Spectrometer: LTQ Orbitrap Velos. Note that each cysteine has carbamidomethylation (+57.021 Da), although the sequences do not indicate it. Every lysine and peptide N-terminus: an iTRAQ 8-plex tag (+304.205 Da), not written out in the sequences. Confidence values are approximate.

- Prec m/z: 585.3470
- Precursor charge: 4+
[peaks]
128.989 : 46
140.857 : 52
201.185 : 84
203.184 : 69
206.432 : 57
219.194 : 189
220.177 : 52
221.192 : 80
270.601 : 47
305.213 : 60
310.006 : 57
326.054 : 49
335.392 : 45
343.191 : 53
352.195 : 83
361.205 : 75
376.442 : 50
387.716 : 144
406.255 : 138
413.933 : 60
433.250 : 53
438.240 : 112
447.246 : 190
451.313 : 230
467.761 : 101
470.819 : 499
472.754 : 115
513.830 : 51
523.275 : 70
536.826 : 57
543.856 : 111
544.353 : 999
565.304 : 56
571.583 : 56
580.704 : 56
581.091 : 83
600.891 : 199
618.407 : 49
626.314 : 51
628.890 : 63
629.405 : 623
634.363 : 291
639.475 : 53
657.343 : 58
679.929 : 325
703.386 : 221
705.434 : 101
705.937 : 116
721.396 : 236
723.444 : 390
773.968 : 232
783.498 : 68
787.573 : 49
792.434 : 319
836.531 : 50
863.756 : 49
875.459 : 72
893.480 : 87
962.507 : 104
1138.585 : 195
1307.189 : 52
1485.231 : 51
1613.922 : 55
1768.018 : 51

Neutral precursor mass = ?
2337.359 Da [(m/z − 1.00728) × 4].

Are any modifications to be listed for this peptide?
No modification to report.

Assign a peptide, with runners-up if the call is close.
TLDSATSTGIFGKK
Posterior probability: 99%
Runners-up: -

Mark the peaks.
mz,ion
451.313,y_1
470.819,y_3(2+)
544.353,y_4(2+)
600.891,y_5(2+)
629.405,y_6(2+)
679.929,y_7(2+)
723.444,y_8(2+)
773.968,y_9(2+)
406.255,b_1
634.363,b_3
721.396,b_4
792.434,b_5
893.480,b_6
1138.585,b_9
703.386,b_4-H2O
962.507,b_7-H2O
581.091,p-NH3(4+)
305.213,cleaved tag

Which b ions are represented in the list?
b1, b3, b4, b5, b6 and b9.

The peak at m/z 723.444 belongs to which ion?
mz=723.444; ion=y_8(2+); description=the last 8 residues (STGIFGKK), charge 2+

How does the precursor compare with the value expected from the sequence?
m/z (calc) = 585.3491; error = -3.5 ppm.